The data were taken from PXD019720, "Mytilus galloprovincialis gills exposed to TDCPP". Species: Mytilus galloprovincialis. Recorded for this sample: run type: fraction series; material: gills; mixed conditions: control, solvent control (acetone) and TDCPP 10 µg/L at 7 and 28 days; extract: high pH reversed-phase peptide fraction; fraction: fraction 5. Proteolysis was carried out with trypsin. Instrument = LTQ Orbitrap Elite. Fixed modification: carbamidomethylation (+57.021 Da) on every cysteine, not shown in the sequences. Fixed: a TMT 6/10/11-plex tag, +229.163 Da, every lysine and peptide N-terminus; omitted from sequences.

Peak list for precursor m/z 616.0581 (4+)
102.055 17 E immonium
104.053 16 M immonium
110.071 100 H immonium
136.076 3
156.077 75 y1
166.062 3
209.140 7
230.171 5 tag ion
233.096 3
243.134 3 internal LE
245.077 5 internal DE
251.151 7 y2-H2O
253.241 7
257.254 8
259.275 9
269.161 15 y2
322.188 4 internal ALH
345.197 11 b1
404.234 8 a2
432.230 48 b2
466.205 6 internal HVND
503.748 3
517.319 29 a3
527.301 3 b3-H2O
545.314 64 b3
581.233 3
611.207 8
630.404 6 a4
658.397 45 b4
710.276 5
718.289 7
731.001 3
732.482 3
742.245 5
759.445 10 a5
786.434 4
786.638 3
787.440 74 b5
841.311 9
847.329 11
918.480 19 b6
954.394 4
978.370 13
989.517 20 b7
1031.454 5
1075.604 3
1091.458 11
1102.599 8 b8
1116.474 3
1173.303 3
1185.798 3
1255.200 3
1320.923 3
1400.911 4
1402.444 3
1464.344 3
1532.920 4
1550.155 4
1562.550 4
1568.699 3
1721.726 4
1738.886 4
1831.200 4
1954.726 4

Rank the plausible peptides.
1. DSILEMALHVNDHDEMIIH (prob. 99%)